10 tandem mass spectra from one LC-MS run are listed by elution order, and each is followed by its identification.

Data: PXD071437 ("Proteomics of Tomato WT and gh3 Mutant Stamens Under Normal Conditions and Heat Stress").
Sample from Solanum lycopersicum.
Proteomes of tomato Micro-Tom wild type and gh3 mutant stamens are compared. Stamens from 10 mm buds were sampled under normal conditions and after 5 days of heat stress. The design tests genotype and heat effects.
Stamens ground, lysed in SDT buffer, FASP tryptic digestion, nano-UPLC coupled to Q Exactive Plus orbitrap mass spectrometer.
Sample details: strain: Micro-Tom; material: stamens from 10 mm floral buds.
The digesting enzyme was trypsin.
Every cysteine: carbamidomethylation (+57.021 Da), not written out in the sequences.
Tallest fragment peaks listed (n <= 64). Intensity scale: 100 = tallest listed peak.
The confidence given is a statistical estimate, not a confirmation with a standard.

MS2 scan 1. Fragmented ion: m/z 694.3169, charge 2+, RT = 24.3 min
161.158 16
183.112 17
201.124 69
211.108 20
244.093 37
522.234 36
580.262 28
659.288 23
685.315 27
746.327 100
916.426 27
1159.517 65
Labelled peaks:
- 522.234: y(5)
- 659.288: y(6)
- 746.327: y(7)
- 916.426: y(9)
- 1159.517: y(12)
- 580.262: y(12)++
- 211.108: b(2)-H2O
- 201.124: a(2)
- 685.315: precursor-H2O++
- 244.093: internal-GAD
Putative IDs:
* EVGADAVSHGCTGK [0.90]
Precursor error: -0.4 ppm | Intensity explained: 93% | From protein: argininosuccinate synthase (ASS, K4BXV0)

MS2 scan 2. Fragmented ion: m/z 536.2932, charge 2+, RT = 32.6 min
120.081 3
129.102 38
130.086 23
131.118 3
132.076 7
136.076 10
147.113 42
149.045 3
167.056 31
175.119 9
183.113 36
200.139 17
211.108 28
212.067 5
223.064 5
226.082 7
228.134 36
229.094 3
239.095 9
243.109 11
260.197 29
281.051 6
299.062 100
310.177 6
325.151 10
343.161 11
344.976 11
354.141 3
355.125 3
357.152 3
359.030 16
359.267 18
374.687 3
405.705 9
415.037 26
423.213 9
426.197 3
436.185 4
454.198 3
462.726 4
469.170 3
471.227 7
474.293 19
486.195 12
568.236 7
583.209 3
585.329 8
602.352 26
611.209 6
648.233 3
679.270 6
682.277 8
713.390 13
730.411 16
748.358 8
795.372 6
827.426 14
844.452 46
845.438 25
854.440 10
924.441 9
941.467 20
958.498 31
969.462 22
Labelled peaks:
- 147.113: y(1)
- 260.197: y(2)
- 359.267: y(3)
- 474.293: y(4)
- 602.352: y(5)
- 730.411: y(6)
- 844.452: y(7)
- 958.498: y(8)
- 228.134: b(2)
- 129.102: y(1)-H2O
- 130.086: y(1)-NH3
- 585.329: y(5)-NH3
- 713.390: y(6)-NH3
- 827.426: y(7)-NH3
- 941.467: y(8)-NH3
- 211.108: b(2)-NH3
- 325.151: b(3)-NH3
- 200.139: a(2)
- 229.094: internal-NN
- 243.109: internal-NQ
- 343.161: internal-QDV
- 357.152: internal-NNQ
- 486.195: internal-NQQD
Putative IDs:
* LNNQQDVLK [0.99]
Precursor error: -0.2 ppm | Intensity explained: 51% | From protein: STI1/HOP DP domain-containing protein (LOC101255143, A0A3Q7EQ90)

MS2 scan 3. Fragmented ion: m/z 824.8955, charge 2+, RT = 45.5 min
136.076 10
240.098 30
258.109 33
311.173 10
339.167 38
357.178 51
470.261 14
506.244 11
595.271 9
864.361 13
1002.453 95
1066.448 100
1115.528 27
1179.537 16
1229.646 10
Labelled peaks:
- 506.244: y(4)
- 1066.448: y(10)
- 1179.537: y(11)
- 258.109: b(2)
- 357.178: b(3)
- 470.261: b(4)
- 864.361: y(8)-H2O
- 1002.453: y(10)-CH4SO
- 240.098: b(2)-H2O
- 339.167: b(3)-H2O
Putative IDs:
* EQVILPSSSSDSPM(+15.99)R [0.90]
Precursor error: -0.6 ppm | Intensity explained: 86%

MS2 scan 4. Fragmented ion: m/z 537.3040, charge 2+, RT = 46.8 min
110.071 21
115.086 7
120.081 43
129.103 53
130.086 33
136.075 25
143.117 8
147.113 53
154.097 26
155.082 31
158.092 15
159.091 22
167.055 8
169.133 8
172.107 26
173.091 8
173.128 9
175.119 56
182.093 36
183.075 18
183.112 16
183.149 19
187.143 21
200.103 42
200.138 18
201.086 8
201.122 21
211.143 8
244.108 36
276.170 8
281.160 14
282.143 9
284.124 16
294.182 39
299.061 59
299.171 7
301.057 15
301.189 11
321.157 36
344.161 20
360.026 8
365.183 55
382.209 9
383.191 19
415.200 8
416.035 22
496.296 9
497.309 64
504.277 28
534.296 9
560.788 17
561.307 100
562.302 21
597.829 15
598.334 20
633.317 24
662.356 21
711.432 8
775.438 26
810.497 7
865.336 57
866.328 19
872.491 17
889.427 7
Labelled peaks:
- 147.113: y(1)
- 365.183: y(3)
- 561.307: y(5)
- 281.160: y(5)++
- 775.438: y(7)
- 200.103: b(2)
- 299.171: b(3)
- 129.103: y(1)-H2O
- 130.086: y(1)-NH3
- 200.138: y(2)-H2O
- 201.122: y(2)-NH3
- 301.189: y(3)-CH4SO
- 497.309: y(5)-CH4SO
- 182.093: b(2)-H2O
- 183.075: b(2)-NH3
- 282.143: b(3)-NH3
- 382.209: b(4)-H2O
- 383.191: b(4)-NH3
- 172.107: a(2)
- 415.200: internal-PVM(+15.99)A
Putative IDs:
* QAVTIPVM(+15.99)AK [0.99]
Precursor error: -1.5 ppm | Intensity explained: 41% | From protein: pyridoxal 5'-phosphate synthase (glutamine hydrolyzing) (LOC101257782, A0A3Q7HXK5)

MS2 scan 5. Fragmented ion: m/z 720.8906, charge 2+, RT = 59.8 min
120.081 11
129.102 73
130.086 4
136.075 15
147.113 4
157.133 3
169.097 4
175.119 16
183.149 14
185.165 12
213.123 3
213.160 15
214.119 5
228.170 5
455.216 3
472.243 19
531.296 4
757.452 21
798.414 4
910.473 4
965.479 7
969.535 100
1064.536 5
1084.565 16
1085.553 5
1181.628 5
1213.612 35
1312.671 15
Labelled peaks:
- 175.119: y(1)
- 531.296: y(4)
- 757.452: y(6)
- 969.535: y(8)
- 1084.565: y(9)
- 1213.612: y(10)
- 1312.671: y(11)
- 228.170: b(2)
- 472.243: b(4)
- 910.473: b(8)
- 455.216: b(4)-NH3
Putative IDs:
* KVEDPDLLENIR [0.99]
Precursor error: +3.2 ppm | Intensity explained: 56% | From protein: ACT domain-containing protein ACR (LOC101267668, A0A3Q7IPW3)

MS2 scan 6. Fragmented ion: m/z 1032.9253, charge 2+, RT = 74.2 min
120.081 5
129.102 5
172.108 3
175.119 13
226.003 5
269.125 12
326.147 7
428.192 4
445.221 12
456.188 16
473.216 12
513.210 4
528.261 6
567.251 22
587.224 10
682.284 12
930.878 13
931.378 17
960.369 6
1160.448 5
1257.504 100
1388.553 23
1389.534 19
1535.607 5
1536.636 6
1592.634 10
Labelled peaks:
- 175.119: y(1)
- 567.251: y(5)
- 682.284: y(6)
- 960.369: y(8)
- 1160.448: y(10)
- 1257.504: y(11)
- 1388.553: y(12)
- 1535.607: y(13)
- 1592.634: y(14)
- 930.878: y(17)++
- 473.216: b(5)
- 456.188: b(5)-NH3
- 513.210: b(6)-NH3
- 445.221: a(5)
- 269.125: internal-PGN
- 326.147: internal-PGNG
- 120.081: Imm-F
- 931.378: y(17)++ M+1
Putative IDs:
* GFPGNGFMPAEYDDGGYDR [0.99]
Precursor error: +2.0 ppm | Intensity explained: 83% | From protein: DNA/RNA-binding protein Alba-like domain-containing protein (A0A3Q7G8C8)

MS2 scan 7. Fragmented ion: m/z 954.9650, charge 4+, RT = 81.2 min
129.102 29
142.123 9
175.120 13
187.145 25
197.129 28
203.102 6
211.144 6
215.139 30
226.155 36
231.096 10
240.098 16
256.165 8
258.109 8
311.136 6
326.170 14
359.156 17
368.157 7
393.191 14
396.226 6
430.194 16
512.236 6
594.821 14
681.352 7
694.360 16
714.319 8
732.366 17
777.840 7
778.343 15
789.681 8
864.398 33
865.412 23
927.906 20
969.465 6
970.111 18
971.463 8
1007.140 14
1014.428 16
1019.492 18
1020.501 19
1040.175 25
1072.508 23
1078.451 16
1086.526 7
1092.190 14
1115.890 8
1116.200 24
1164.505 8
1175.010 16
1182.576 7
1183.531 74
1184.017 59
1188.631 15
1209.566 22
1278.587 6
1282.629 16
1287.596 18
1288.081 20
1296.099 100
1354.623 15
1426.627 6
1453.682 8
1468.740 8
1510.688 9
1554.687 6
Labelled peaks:
- 175.120: y(1)
- 393.191: y(3)
- 694.360: y(6)
- 971.463: y(8)
- 1072.508: y(9)
- 1209.566: y(10)
- 1426.627: y(12)
- 1554.687: y(14)
- 777.840: y(14)++
- 927.906: y(16)++
- 1078.451: y(19)++
- 1183.531: y(21)++
- 1296.099: y(23)++
- 864.398: y(23)+++
- 1453.682: y(26)++
- 1007.140: y(27)+++
- 1040.175: y(28)+++
- 1092.190: y(30)+++
- 1115.890: y(31)+++
- 215.139: b(2)
- 1175.010: y(21)-NH3++
- 1287.596: y(23)-NH3++
- 197.129: b(2)-H2O
- 326.170: b(3)-H2O
- 681.352: b(7)-H2O
- 187.145: a(2)
- 203.102: internal-TE-CO
- 211.144: internal-PI
- 226.155: internal-PK
- 231.096: internal-TE
- 240.098: internal-EQ-H2O
- 256.165: internal-GVV
- 258.109: internal-EQ
- 359.156: internal-TEQ
- 430.194: internal-TEQA
- 512.236: internal-PIEGD
Putative IDs:
* ITEQAGVVLSLDPKPIEGDWNGAGCHTNYSTLSMR [0.99]
Precursor error: +1.6 ppm | Intensity explained: 63%

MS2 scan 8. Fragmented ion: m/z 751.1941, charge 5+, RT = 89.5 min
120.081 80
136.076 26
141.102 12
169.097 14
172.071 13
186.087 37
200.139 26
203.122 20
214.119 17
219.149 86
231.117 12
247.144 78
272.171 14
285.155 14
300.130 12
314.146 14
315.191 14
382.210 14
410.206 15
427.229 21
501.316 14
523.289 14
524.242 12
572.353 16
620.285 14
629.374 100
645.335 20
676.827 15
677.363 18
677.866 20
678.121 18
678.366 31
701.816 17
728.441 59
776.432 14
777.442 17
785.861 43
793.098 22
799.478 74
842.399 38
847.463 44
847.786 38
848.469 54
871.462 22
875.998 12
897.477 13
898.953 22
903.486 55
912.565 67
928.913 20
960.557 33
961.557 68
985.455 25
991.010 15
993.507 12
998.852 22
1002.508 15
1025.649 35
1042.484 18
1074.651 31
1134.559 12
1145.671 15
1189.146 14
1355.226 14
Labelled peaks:
- 272.171: y(2)
- 501.316: y(4)
- 572.353: y(5)
- 629.374: y(6)
- 315.191: y(6)++
- 728.441: y(7)
- 799.478: y(8)
- 912.565: y(9)
- 1025.649: y(10)
- 1189.146: y(22)++
- 793.098: y(22)+++
- 847.463: y(23)+++
- 903.486: y(25)+++
- 998.852: y(28)+++
- 247.144: b(2)
- 645.335: b(6)
- 219.149: a(2)
- 141.102: internal-PA-CO
- 169.097: internal-PA
- 172.071: internal-GN
- 186.087: internal-NA
- 214.119: internal-VN
- 285.155: internal-VNA
- 300.130: internal-NAN
- 120.081: Imm-F
- 136.076: Imm-Y
Putative IDs:
* FVVNANIGNDPAYSLDSLREDHDAIILAVGATKPR [0.90]
Precursor error: +0.3 ppm | Intensity explained: 54% | From protein: glutamate synthase (NADH) (LOC101254281, A0A3Q7FKX4)

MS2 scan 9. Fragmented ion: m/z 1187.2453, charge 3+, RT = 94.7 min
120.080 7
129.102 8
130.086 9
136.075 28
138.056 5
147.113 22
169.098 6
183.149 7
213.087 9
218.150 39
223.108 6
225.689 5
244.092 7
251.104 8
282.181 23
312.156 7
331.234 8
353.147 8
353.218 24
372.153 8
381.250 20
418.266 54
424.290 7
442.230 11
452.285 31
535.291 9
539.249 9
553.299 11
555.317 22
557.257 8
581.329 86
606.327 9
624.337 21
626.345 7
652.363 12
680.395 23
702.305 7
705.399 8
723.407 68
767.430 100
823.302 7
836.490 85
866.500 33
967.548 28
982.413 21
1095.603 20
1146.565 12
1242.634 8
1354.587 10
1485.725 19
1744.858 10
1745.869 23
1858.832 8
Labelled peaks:
- 147.113: y(1)
- 218.150: y(2)
- 331.234: y(3)
- 418.266: y(4)
- 581.329: y(5)
- 680.395: y(6)
- 767.430: y(7)
- 866.500: y(8)
- 967.548: y(9)
- 1095.603: y(10)
- 1242.634: y(11)
- 1485.725: y(13)
- 1744.858: y(32)++
- 169.098: b(2)
- 282.181: b(3)
- 353.218: b(4)
- 452.285: b(5)
- 624.337: b(7)
- 723.407: b(8)
- 836.490: b(9)
- 129.102: y(1)-H2O
- 130.086: y(1)-NH3
- 606.327: b(7)-H2O
- 705.399: b(8)-H2O
- 424.290: a(5)
- 213.087: internal-PD
- 223.108: internal-SY-CO
- 244.092: internal-QD
- 251.104: internal-SY
- 372.153: internal-QDQ
- 381.250: internal-PIAV
- 553.299: internal-PIAVGD
- 557.257: internal-PDGTVS
- 120.080: Imm-F
- 136.075: Imm-Y
Putative IDs:
* APIAVGDVIPDGTVSYFDEQDQM(+15.99)QTVSVYSLAK [0.99]
Precursor error: +1.8 ppm | Intensity explained: 82% | From protein: Glutaredoxin-dependent peroxiredoxin (TPx1, Q7Y240)

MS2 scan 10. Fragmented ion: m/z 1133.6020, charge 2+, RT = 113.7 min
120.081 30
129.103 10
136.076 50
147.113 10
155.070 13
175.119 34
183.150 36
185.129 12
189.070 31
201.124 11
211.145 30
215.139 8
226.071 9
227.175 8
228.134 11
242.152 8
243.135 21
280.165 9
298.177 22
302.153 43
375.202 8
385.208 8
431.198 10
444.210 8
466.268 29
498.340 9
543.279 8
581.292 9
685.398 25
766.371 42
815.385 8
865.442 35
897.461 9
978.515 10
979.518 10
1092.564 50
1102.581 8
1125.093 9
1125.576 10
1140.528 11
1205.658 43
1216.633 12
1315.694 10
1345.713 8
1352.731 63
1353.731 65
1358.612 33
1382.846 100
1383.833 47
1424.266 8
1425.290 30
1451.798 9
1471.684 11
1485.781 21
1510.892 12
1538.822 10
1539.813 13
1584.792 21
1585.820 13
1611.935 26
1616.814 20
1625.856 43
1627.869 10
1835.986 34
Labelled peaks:
- 147.113: y(1)
- 466.268: y(4)
- 581.292: y(5)
- 766.371: y(7)
- 865.442: y(8)
- 978.515: y(9)
- 1092.564: y(10)
- 1205.658: y(11)
- 1352.731: y(12)
- 1451.798: y(13)
- 1538.822: y(14)
- 1625.856: y(15)
- 1835.986: y(17)
- 189.070: b(2)
- 302.153: b(3)
- 431.198: b(4)
- 815.385: b(8)
- 129.103: y(1)-H2O
- 201.124: y(2)-NH3
- 1125.093: precursor-NH3++
- 280.165: internal-PIS-H2O
- 298.177: internal-PIS
- 375.202: internal-FIN
- 385.208: internal-PISS
- 120.081: Imm-F
- 979.518: y(9) M+1
- 1353.731: y(12) M+1
- 1539.813: y(14) M+1
Putative IDs:
* GMIEPISSVFINLVNADFTAK [0.90]
Precursor error: +7.9 ppm | Intensity explained: 49% | From protein: D-3-phosphoglycerate dehydrogenase (LOC101246616, A0A3Q7FRB5)